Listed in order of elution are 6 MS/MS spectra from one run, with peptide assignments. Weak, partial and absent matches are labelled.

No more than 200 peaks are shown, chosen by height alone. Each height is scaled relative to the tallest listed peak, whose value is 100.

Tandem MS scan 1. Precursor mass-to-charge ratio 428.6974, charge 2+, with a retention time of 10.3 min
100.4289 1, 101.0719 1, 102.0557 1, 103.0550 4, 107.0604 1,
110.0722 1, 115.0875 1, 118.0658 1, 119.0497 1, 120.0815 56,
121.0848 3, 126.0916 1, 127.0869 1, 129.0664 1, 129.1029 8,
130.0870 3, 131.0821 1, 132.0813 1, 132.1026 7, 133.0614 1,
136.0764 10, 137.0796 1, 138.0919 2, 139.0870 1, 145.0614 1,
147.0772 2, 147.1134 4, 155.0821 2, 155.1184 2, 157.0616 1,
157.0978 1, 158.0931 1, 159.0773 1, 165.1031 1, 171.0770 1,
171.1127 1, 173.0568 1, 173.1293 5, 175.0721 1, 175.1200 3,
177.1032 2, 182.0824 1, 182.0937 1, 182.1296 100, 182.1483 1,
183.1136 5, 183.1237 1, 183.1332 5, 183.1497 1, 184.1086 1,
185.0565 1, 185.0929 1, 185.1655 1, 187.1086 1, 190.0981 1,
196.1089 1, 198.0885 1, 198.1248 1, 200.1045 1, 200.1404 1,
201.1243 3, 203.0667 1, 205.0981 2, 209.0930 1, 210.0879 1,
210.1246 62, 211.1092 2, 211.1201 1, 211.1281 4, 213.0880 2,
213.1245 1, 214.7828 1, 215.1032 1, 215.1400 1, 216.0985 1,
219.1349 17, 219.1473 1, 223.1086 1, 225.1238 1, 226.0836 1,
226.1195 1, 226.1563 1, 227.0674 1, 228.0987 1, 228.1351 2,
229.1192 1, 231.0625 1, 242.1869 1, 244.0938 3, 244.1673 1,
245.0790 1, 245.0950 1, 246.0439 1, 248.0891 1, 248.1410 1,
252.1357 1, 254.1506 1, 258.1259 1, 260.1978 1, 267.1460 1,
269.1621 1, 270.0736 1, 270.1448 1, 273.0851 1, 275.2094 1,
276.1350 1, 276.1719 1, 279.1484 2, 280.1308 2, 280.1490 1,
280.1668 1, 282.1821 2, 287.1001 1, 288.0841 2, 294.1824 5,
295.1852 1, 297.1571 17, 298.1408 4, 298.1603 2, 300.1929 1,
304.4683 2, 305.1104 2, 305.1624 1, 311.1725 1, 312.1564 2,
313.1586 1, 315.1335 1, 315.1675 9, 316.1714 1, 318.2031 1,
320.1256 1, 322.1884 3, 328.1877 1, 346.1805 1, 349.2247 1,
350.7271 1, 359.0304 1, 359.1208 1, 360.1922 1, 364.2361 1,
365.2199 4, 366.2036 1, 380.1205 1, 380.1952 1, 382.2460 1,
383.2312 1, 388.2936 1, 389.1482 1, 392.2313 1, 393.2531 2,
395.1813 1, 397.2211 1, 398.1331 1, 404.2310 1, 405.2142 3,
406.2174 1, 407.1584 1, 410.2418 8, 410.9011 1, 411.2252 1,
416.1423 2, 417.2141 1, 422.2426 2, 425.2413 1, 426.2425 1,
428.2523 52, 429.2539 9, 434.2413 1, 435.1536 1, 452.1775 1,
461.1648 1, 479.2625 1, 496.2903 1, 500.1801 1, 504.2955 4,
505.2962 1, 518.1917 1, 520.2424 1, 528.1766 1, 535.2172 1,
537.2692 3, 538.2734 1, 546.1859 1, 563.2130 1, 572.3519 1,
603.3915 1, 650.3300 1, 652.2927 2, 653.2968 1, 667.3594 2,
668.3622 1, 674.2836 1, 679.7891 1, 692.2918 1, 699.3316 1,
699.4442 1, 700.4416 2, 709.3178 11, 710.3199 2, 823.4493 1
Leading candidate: FGDDQFK, 0.95
Chemical formula: C39H53N9O13 | Bond coverage: 6 of 6 | Protein's organism: Dolichospermum flos-aquae
Ion assignments:
  120.0815 imm(F)
  709.3178 y6
  129.1029 y1-H2O
  294.1824 y2
  147.1134 y1
  537.2692 y4
  130.0870 y1-NH3
  121.0848 imm(F) M+1
  405.2142 y3-NH3
  710.3199 y6 M+1
  177.1032 a2
  652.2927 y5
  416.1423 GDDQ internal
  288.0841 GDD internal
  205.0981 b2
  422.2426 y3
  404.2310 y3-H2O
  101.0719 imm(Q)
  359.1208 DDQ internal
  276.1719 y2-H2O
  653.2968 y5 M+1
  538.2734 y4 M+1
  563.2130 b5
  535.2172 a5
  546.1859 b5-NH3
  435.1536 b4
  692.2918 y6-NH3
  295.1852 y2 M+1
  320.1256 b3
  520.2424 y4-NH3
  407.1584 a4
  406.2174 y3-NH3 M+1

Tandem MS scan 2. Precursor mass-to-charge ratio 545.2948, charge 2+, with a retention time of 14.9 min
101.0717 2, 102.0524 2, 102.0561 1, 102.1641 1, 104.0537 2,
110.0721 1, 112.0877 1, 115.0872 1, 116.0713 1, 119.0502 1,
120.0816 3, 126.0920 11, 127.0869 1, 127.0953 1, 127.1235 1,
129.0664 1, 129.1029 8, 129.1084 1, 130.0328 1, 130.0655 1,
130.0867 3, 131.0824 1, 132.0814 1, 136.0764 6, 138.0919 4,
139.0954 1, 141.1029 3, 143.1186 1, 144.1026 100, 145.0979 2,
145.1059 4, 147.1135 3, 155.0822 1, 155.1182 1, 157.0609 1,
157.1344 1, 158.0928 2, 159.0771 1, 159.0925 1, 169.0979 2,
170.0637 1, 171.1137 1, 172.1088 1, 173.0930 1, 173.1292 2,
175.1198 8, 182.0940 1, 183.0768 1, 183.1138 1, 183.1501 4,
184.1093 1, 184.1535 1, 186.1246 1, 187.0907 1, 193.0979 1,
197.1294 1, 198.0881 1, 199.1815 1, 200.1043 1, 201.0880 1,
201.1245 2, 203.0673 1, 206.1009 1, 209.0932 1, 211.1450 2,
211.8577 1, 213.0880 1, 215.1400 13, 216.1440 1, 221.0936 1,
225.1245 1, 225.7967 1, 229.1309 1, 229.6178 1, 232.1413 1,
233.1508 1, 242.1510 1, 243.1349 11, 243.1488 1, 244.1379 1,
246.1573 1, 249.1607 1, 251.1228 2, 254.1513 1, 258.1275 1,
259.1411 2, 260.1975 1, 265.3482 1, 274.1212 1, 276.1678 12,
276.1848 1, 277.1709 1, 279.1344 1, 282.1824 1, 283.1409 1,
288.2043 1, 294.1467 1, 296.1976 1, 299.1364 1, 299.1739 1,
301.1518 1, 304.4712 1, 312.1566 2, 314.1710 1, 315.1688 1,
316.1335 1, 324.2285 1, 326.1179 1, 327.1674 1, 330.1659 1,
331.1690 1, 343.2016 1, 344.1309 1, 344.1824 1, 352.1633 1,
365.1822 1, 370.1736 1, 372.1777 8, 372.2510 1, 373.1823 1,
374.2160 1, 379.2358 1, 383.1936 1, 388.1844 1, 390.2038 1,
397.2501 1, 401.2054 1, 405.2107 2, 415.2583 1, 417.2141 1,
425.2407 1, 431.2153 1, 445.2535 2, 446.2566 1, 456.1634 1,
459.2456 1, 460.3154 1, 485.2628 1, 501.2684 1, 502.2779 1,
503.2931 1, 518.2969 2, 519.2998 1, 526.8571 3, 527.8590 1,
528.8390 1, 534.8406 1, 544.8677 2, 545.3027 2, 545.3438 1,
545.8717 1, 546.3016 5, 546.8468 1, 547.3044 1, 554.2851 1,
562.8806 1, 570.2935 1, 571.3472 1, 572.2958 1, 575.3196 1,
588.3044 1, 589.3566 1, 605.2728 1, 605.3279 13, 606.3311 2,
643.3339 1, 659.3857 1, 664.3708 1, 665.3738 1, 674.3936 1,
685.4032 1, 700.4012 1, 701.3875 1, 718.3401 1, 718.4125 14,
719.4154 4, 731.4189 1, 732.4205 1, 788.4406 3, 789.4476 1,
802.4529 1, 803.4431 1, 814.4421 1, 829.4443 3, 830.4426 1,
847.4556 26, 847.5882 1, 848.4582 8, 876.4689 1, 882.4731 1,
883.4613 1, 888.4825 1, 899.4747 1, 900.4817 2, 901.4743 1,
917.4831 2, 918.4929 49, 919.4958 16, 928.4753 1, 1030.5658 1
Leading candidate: KNEISELTR, 0.90
Chemical formula: C45H80N14O17 | Bond coverage: 6 of 8
Ion assignments:
  847.4556 y7
  718.4125 y6
  605.3279 y5
  276.1678 y2
  848.4582 y7 M+1
  175.1198 y1
  719.4154 y6 M+1
  829.4443 y7-H2O
  259.1411 y2-NH3
  312.1566 EIS-H2O internal
  518.2969 y4
  606.3311 y5 M+1
  158.0928 y1-NH3
  545.3027 p 2+
  330.1659 EIS internal
  102.0561 imm(E)
  830.4426 y7-H2O M+1
  112.0877 imm(R-NH3)
  344.1824 ELT internal
  701.3875 y6-NH3
  501.2684 y4-NH3
  277.1709 y2 M+1
  243.1488 b2
  700.4012 y6-H2O
  331.1690 EIS internal M+1
  588.3044 y5-NH3
  519.2998 y4 M+1
  431.2153 SELT internal

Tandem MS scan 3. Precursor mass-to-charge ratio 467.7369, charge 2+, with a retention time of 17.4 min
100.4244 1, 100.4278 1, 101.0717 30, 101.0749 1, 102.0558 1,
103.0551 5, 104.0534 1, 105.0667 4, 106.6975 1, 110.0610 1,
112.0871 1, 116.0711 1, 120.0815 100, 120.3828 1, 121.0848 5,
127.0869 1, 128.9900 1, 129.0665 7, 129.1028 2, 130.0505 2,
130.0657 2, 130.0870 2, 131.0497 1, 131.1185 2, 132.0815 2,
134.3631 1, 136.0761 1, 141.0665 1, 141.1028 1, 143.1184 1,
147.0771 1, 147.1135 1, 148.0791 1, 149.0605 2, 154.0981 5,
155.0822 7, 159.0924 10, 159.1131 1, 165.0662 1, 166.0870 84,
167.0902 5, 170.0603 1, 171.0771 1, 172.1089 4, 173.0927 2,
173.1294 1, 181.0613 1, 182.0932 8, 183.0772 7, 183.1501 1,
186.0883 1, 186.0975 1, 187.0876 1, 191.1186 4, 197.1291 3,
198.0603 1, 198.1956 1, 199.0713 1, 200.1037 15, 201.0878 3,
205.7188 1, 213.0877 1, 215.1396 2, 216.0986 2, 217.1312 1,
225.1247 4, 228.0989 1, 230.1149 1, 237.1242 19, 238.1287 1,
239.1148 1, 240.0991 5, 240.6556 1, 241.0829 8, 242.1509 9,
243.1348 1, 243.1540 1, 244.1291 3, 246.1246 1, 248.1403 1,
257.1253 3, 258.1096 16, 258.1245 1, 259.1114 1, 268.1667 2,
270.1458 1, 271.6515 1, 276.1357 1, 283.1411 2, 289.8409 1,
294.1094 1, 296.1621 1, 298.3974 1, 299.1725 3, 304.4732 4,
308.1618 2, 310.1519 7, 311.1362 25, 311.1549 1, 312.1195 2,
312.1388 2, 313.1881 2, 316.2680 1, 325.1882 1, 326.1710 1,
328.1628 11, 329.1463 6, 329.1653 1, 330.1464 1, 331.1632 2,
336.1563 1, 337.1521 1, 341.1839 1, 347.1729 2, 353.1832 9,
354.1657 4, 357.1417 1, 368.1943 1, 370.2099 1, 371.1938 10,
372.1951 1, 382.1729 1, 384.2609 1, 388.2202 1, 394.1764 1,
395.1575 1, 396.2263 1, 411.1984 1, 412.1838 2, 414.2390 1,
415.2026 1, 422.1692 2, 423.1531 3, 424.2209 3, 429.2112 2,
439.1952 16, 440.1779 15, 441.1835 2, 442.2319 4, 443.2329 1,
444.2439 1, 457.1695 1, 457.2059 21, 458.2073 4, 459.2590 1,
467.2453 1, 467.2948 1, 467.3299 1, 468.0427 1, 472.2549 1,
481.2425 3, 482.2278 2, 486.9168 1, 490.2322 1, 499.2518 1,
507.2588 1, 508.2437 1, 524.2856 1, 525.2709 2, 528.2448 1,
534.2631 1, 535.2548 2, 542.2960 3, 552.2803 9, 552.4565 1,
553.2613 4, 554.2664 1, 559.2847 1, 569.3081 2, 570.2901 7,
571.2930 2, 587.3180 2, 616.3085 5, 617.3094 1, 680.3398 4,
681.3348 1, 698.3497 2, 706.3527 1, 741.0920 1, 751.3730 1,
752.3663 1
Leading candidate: QAQELQAF, 0.99
Chemical formula: C41H63N11O14 | Bond coverage: 6 of 7 | Protein's organism: Dolichospermum flos-aquae
Ion assignments:
  120.0815 imm(F)
  166.0870 y1
  101.0717 a1
  311.1362 b3-NH3
  457.2059 b4
  237.1242 y2
  258.1096 QE internal
  439.1952 b4-H2O
  440.1779 b4-NH3
  200.1037 b2
  328.1628 b3
  371.1938 QEL internal
  242.1509 LQ internal
  552.2803 b5-H2O
  353.1832 QEL-H2O internal
  182.0932 b2-H2O
  570.2901 b5
  183.0772 b2-NH3
  310.1519 b3-H2O
  329.1463 AQE internal
  240.0991 QE-H2O internal
  167.0902 y1 M+1
  121.0848 imm(F) M+1
  680.3398 b6-H2O
  553.2613 b5-NH3
  172.1089 a2
  225.1247 EL-H2O internal
  458.2073 b4 M+1
  442.2319 AQEL internal
  542.2960 a5
  312.1388 b3-NH3 M+1
  347.1729 y3-H2O
  441.1835 b4-NH3 M+1
  215.1396 EL-CO internal
  313.1881 LQA internal
  571.2930 b5 M+1
  429.2112 a4
  698.3497 b6
  499.2518 QELQ internal
  372.1951 QEL internal M+1
  329.1653 b3 M+1
  330.1464 AQE internal M+1
  311.1549 b3-H2O M+1
  102.0558 imm(E)
  751.3730 b7-H2O
  230.1149 QE-CO internal
  243.1348 EL internal
  238.1287 y2 M+1
  554.2664 b5-NH3 M+1
  443.2329 AQEL internal M+1
  752.3663 b7-NH3
  259.1114 QE internal M+1
  243.1540 LQ internal M+1

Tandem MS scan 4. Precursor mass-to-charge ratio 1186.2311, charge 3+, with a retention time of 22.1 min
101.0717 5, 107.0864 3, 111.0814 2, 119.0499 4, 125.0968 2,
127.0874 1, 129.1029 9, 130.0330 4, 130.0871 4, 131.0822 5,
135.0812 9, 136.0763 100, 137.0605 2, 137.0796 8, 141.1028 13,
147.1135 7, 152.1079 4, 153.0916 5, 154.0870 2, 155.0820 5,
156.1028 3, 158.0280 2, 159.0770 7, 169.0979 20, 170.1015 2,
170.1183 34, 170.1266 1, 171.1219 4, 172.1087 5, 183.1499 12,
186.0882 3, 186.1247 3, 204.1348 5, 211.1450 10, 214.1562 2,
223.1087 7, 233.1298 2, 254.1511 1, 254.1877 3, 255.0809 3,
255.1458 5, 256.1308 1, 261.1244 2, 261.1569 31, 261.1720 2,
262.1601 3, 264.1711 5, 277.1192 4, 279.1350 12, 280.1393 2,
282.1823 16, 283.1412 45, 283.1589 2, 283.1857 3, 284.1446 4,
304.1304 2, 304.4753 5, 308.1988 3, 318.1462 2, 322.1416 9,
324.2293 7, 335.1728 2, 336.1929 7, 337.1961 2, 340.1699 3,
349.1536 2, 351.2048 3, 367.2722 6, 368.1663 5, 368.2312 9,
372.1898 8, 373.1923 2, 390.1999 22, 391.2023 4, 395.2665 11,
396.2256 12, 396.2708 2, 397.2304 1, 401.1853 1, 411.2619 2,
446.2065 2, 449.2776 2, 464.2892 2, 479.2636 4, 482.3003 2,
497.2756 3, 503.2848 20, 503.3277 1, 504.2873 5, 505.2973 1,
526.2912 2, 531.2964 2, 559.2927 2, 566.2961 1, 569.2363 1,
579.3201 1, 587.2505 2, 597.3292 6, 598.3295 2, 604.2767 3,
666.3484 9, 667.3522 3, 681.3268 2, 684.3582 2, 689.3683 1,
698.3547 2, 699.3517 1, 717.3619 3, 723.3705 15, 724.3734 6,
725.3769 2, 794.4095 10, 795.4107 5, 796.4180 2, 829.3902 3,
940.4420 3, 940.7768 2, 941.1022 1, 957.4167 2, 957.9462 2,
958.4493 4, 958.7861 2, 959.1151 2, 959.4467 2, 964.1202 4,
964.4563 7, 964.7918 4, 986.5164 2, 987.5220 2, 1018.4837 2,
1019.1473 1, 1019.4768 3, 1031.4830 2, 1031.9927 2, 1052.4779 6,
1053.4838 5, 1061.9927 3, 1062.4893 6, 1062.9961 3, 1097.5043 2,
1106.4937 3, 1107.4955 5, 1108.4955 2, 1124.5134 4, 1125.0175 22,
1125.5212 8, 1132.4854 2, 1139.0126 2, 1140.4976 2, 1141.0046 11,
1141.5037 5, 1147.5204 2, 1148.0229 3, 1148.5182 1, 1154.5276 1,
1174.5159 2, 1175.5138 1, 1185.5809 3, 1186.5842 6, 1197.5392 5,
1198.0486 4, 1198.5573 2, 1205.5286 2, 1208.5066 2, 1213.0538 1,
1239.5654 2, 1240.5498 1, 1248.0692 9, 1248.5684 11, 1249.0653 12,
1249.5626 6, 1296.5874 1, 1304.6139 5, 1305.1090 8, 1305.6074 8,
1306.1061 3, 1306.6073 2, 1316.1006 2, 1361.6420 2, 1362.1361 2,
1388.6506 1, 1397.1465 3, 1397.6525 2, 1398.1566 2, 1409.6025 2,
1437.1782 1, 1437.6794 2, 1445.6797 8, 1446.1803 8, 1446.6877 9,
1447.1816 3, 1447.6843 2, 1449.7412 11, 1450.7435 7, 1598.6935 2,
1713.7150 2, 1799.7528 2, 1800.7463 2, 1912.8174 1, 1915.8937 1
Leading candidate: CLKAPILSDSSCKSAYPGQITSNM[+15.9949]FCAGYLEGGK picked at isotope +1, 0.80; CLKAPILSDSSCKSAYP[+15.9949]GQITSNMFCAGYLEGGK picked at isotope +1, 0.10
Protein's organism: Bos taurus
Ion assignments (best match):
  136.0763 imm(Y)
  283.1412 PGQ internal
  261.1569 y3
  390.1999 y4
  503.2848 y5
  282.1823 API internal
  723.3705 y7
  396.2256 PGQI internal
  395.2665 APIL internal
  794.4095 y8
  322.1416 SAY internal
  1446.6877 b28 2+ M+2
  666.3484 y6
  129.1029 y1-H2O
  372.1898 y4-H2O
  1445.6797 b28 2+
  1446.1803 b28 2+ M+1
  137.0796 imm(Y) M+1
  324.2293 PIL internal
  147.1135 y1
  1062.4893 y20 2+ M+1
  724.3734 y7 M+1
  504.2873 y5 M+1
  795.4107 y8 M+1
  101.0717 imm(Q)
  204.1348 y2
  131.0822 y3 2+
  284.1446 PGQ internal M+1
  391.2023 y4 M+1
  130.0871 y1-NH3
  1447.1816 b28 2+ M+3
  717.3619 b14 2+
  497.2756 PGQIT internal
  283.1857 API internal M+1
  262.1601 y3 M+1
  186.1247 y2-H2O
  667.3522 y6 M+1
  1062.9961 y20 2+ M+2
  1061.9927 y20 2+
  526.2912 PILSD internal
  373.1923 y4-H2O M+1
  411.2619 PILS internal
  396.2708 APIL internal M+1
  446.2065 YPGQ internal
  725.3769 y7 M+2
  304.1304 SAY-H2O internal
  318.1462 YPG internal
  796.4180 y8 M+2
  397.2304 PGQI internal M+1

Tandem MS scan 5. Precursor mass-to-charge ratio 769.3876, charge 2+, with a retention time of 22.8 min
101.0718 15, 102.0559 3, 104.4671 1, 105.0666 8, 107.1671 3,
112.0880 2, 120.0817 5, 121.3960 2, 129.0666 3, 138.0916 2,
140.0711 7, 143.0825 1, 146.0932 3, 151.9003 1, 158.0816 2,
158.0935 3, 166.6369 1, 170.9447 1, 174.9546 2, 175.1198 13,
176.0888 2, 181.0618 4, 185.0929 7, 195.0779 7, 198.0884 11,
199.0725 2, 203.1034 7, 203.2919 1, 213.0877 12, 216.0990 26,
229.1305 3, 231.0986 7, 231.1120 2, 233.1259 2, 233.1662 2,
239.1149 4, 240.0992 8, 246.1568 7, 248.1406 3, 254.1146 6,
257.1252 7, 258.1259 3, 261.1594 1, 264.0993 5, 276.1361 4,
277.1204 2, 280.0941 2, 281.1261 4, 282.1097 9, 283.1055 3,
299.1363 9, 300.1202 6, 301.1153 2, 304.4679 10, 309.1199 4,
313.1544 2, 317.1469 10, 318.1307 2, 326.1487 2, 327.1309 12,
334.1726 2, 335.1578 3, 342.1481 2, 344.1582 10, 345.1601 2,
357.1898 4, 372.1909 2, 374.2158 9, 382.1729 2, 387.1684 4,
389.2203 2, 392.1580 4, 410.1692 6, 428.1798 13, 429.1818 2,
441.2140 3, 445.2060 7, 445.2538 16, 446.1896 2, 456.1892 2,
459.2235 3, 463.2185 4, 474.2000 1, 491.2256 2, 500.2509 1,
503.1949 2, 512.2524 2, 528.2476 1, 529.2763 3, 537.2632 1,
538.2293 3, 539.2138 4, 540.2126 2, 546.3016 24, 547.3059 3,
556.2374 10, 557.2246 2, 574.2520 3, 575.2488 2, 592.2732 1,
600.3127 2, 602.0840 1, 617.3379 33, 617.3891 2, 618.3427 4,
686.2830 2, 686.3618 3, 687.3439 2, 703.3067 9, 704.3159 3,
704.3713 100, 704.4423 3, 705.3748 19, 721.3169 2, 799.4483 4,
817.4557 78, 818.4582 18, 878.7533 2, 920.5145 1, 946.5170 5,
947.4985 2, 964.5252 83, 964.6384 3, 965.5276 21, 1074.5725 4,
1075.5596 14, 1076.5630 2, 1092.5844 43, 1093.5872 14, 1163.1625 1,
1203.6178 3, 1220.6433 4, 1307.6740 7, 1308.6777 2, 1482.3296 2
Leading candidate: ETSQQFLSATAQAR, 0.75; something unlisted, 0.25
Ion assignments:
  704.3713 y7
  964.5252 y9
  817.4557 y8
  1092.5844 y10
  617.3379 y6
  216.0990 SQ internal
  546.3016 y5
  965.5276 y9 M+1
  705.3748 y7 M+1
  818.4582 y8 M+1
  445.2538 y4
  101.0718 imm(Q)
  1093.5872 y10 M+1
  1075.5596 y10-NH3
  428.1798 b4-H2O
  175.1198 y1
  213.0877 b2-H2O
  198.0884 SQ-H2O internal
  556.2374 b5-H2O
  344.1582 SQQ internal
  317.1469 TSQ internal
  703.3067 b6-H2O
  299.1363 TSQ-H2O internal
  374.2158 y3
  257.1252 QQ internal
  231.0986 b2
  203.1034 a2
  1307.6740 y12
  246.1568 y2
  445.2060 TSQQ internal
  300.1202 b3-H2O
  946.5170 y9-H2O
  120.0817 imm(F)
  276.1361 QF internal
  357.1898 y3-NH3
  618.3427 y6 M+1
  1220.6433 y11
  799.4483 y8-H2O
  1074.5725 y10-H2O
  574.2520 b5
  1203.6178 y11-NH3
  686.3618 y7-H2O
  158.0935 y1-NH3
  229.1305 y2-NH3
  102.0559 a1
  529.2763 y5-NH3
  248.1406 QF-CO internal
  258.1259 QQ internal M+1
  704.3159 b6-H2O M+1
  547.3059 y5 M+1
  1308.6777 y12 M+1
  446.1896 b4
  429.1818 b4-H2O M+1
  389.2203 QFL internal
  326.1487 SQQ-H2O internal
  318.1307 b3
  721.3169 b6
  1076.5630 y10-NH3 M+1
  687.3439 y7-NH3
  491.2256 SQQF internal
  345.1601 SQQ internal M+1
  112.0880 imm(R-NH3)
  947.4985 y9-NH3
  233.1662 FL-CO internal
  557.2246 b5-NH3
  372.1909 ATAQ internal
  600.3127 y6-NH3
  261.1594 FL internal

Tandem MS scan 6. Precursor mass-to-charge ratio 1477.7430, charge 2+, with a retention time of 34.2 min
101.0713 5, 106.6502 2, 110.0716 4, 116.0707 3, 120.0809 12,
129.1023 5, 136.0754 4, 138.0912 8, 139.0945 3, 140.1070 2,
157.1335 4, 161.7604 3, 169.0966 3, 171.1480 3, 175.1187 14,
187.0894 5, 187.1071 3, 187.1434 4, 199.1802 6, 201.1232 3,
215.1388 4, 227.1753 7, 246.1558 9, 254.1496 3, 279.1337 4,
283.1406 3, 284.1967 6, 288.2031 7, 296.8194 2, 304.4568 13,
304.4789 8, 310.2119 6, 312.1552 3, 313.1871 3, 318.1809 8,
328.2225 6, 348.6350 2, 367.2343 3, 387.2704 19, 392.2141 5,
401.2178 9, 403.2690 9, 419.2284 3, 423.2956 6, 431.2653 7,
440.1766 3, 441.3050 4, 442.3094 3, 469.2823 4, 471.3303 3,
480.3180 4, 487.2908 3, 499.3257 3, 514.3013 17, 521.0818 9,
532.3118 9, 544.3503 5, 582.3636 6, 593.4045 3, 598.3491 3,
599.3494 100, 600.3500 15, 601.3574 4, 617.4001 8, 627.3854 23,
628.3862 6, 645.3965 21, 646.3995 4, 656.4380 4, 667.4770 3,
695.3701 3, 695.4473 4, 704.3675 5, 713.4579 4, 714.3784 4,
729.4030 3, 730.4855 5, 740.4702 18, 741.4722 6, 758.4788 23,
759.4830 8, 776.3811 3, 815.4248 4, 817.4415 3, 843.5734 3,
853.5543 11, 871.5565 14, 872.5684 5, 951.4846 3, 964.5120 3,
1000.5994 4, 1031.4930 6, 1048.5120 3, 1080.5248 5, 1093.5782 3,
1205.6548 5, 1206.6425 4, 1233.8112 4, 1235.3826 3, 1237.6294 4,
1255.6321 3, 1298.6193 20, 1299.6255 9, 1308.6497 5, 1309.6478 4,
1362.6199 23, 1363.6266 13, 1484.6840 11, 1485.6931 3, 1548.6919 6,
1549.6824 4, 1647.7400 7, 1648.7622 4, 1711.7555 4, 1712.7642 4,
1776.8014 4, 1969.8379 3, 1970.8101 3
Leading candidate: LLGFLTLLIEEYGEPSM[+15.9949]SETDPDVIR picked at isotope +1, 0.98
Chemical formula: C132H209N29O45S | Bond coverage: 18 of 25 | Protein's organism: Dolichospermum flos-aquae
Ion assignments:
  599.3494 y5
  1362.6199 y12
  758.4788 b7
  627.3854 b6-H2O
  645.3965 b6
  1298.6193 y12-CH4SO
  387.2704 y3
  740.4702 b7-H2O
  600.3500 y5 M+1
  175.1187 y1
  871.5565 b8
  1363.6266 y12 M+1
  120.0809 imm(F)
  1484.6840 y14-CH4SO
  853.5543 b8-H2O
  403.2690 a4
  1299.6255 y12-CH4SO M+1
  617.4001 a6
  759.4830 b7 M+1
  318.1809 LGF internal
  431.2653 b4
  1647.7400 y15-CH4SO
  288.2031 y2
  227.1753 b2
  199.1802 a2
  741.4722 b7-H2O M+1
  310.2119 LTL-H2O internal
  328.2225 LTL internal
  1031.4930 y9
  284.1967 b3
  628.3862 b6-H2O M+1
  1548.6919 y14
  730.4855 a7
  544.3503 b5
  714.3784 y6
  136.0754 imm(Y)
  646.3995 b6 M+1
  441.3050 LTLL internal
  1776.8014 y16-CH4SO
  215.1388 LT internal
  1549.6824 y14 M+1
  815.4248 y7
  601.3574 y5 M+2
  1711.7555 y15
  187.1434 LT-CO internal
  1712.7642 y15 M+1
  843.5734 a8
  1485.6931 y14-CH4SO M+1
  312.1552 PDV internal
  1969.8379 y17
  419.2284 GFLT internal

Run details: Taxon: Dolichospermum flos-aquae 04-10. Purified native gas vesicles in HEPES cross-linked with BS3 or DSSO, quenched with Tris, S-Trap trypsin digestion; nanoLC C18 Aurora column, 43 min gradient, positive mode DDA top-12 on Q Exactive HF. Conditions of this sample: material: purified gas vesicles; treatment: cross-linker DSSO. The digestion used trypsin. MS/MS on Q Exactive HF, fragmentation by HCD.